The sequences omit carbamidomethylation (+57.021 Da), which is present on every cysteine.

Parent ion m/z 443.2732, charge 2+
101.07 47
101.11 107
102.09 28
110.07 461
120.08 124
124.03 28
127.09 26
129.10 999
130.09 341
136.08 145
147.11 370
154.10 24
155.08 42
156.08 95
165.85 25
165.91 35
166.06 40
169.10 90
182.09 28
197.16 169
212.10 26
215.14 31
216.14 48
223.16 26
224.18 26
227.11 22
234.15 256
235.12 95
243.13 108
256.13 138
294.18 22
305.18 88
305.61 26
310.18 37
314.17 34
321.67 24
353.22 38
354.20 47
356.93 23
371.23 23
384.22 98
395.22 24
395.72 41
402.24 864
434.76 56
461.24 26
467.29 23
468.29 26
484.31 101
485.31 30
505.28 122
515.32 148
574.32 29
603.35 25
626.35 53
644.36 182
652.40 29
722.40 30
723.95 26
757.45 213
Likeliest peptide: KLEIPASK
Estimated probability: 0.99
Calculated mass: 884.5331 Da
Mass error: -1.4 ppm
Explained intensity: 69%
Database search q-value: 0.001
From protein: Small ribosomal subunit protein uS8 (rpsH, A0A0D7XL91)
Position in protein: 24-31
Matched peaks:
147.11 y1 +K
234.15 y2 +S
305.18 y3 +A
402.24 y4 +P
515.32 y5 +I
644.36 y6 +E
757.45 y7 +L
371.23 b3 +KLE
484.31 b4 +I
652.40 b6 +PA
129.10 y1-H2O
130.09 y1-NH3
216.14 y2-H2O
384.22 y4-H2O
626.35 y6-H2O
314.17 y6-NH3^2
224.18 b2-H2O
353.22 b3-H2O
354.20 b3-NH3
467.29 b4-NH3
101.11 a1
434.76 precursor-NH3^2
169.10 internal-PA
215.14 internal-LE-CO
243.13 internal-LE
256.13 internal-PAS

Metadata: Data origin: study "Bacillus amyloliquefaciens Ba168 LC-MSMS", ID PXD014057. The biological source of the sample is Bacillus amyloliquefaciens. Sample conditions: strain: Ba168 (CGMCC 6462); material: culture supernatant proteins; medium: inorganic nitrogen medium (glucose, ammonium sulfate); time: 72 h; extract: ammonium sulfate precipitate, tryptic digest. Proteolysis was carried out with trypsin. Which instrument? Q Exactive.